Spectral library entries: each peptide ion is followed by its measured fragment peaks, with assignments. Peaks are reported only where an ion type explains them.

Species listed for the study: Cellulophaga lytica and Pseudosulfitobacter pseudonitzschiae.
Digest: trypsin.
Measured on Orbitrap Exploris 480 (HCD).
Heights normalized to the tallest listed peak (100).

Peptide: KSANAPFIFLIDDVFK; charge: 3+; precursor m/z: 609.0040
[1109.639,5] "y9"
[1089.625,5] "b10"
[996.540,51] "y8"
[976.526,27] "b9"
[849.472,55] "y7"
[829.458,67] "b8"
[812.438,7] "b8-NH3"
[801.467,9] "a8"
[736.386,98] "y6"
[716.372,98] "b7"
[699.349,9] "b7-NH3"
[698.361,4] "b7-H2O"
[688.381,8] "a7"
[623.303,38] "y5"
[618.368,5] "internal PFIFL"
[569.305,14] "b6"
[508.280,15] "y4"
[477.199,5] "internal DDVF"
[472.254,31] "b5"
[457.230,8] "internal LIDD"
[455.226,9] "b5-NH3"
[443.215,10] "internal IDDV"
[393.249,10] "y3"
[342.202,4] "internal LID"
[330.129,7] "internal DDV"
[294.181,25] "y2"
[285.157,11] "b6^2+"
[276.173,4] "y2-H2O"
[261.161,13] "internal FI"
[245.129,5] "internal PF"
[233.165,25] "internal FI-CO"
[227.174,5] "internal LI"
[199.182,6] "internal LI-CO"
[147.113,11] "y1"
[129.103,11] "y1-H2O"
[120.081,100] "imm. F"
Reliability: confident

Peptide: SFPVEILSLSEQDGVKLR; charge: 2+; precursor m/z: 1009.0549
[1586.877,17] "y14"
[1457.854,23] "y13"
[1344.751,57] "y12"
[1231.663,94] "y11"
[1144.623,35] "y10"
[1031.552,72] "y9"
[944.511,23] "y8"
[892.003,100] "y16^2+"
[655.344,19] "b6-H2O"
[572.389,22] "y5"
[560.271,15] "b5"
[542.261,16] "b5-H2O"
[439.257,29] "internal PVEI"
[326.171,39] "internal PVE"
[207.113,14] "a2"
[120.080,28] "imm. F"
Reliability: confident